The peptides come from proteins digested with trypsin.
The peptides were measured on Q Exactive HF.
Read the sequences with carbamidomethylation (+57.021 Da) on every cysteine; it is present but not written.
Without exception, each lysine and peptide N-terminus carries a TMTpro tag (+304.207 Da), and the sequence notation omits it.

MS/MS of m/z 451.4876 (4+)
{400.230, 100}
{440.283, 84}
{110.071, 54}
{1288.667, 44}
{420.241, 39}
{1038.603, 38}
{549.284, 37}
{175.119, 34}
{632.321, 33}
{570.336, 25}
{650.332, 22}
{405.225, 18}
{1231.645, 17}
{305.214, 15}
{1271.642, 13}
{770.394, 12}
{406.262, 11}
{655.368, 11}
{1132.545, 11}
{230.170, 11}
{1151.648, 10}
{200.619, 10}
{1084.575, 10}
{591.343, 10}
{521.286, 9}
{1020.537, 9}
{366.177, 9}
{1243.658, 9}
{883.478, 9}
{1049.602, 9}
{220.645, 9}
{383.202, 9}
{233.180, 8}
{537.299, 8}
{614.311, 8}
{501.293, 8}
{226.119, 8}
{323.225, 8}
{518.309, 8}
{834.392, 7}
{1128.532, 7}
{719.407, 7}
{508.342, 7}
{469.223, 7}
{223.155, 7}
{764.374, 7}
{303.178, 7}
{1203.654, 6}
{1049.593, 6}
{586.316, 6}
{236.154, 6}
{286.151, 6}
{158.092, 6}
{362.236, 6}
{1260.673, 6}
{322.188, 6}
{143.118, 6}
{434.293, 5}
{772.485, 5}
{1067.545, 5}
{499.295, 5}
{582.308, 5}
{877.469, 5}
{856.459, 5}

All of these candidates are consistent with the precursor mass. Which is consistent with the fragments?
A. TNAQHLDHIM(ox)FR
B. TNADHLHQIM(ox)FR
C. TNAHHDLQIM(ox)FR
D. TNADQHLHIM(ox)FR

TNAQHLDHIM(ox)FR, labeled A.

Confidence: 0.99
Assignments: imm H = 110.071, y1 = 175.119, y3-64 = 405.225, whole tag = 305.214, y6-64 = 770.394, b1 = 406.262, y5-64 = 655.368, b7 = 1084.575, b3 = 591.343, y8-64 = 1020.537, y7-64 = 883.478, y4-64 = 518.309, y6 = 834.392, b4 = 719.407, y3 = 469.223, y1-17 = 158.092, y2 = 322.188, b7-17 = 1067.545, y4 = 582.308, b5 = 856.459